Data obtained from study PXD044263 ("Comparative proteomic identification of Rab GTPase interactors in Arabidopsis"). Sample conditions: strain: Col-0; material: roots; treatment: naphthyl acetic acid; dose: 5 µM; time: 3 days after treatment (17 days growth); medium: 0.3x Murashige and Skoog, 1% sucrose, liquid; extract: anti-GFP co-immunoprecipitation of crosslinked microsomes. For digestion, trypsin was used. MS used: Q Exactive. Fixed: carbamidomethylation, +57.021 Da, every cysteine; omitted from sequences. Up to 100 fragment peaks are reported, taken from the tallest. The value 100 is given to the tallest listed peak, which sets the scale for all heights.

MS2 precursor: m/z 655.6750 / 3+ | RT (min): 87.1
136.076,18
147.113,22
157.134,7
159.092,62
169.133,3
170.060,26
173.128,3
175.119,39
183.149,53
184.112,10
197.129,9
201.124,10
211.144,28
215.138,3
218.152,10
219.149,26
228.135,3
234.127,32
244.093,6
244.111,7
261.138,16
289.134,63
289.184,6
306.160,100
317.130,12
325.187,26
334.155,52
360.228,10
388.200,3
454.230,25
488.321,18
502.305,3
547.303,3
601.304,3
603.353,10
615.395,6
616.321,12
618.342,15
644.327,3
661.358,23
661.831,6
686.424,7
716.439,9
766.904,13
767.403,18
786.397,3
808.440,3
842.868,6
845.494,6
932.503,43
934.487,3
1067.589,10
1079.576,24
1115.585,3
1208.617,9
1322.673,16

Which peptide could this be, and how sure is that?
WFVPLNEFSELDKAAAK
Confidence: confident, 99%

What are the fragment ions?
| m/z | ion |
|---|---|
| 306.160 | a2 |
| 159.092 | imm(W) |
| 183.149 | internal-PL-CO |
| 334.155 | b2 |
| 932.503 | y9 |
| 211.144 | internal-PL |
| 325.187 | internal-PLN |
| 454.230 | internal-PLNE |
| 1079.576 | y10 |
| 147.113 | y1 |
| 488.321 | y5 |
| 767.403 | y14^2 isotope |
| 1322.673 | y12 |
| 766.904 | y14^2 |
| 218.152 | y2 |
| 201.124 | y2-NH3 |
| 360.228 | y4 |
| 603.353 | y6 |
| 716.439 | y7 |
| 197.129 | internal-VP |
| 1208.617 | y11 |
| 289.184 | y3 |
| 661.831 | y12^2 |
| 244.093 | internal-NE |
| 228.135 | internal-LN |
| 169.133 | internal-VP-CO |
| 601.304 | internal-PLNEF |

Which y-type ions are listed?
y1, y2, y3, y4, y5, y6, y7, y9, y10, y11, y12 and y14.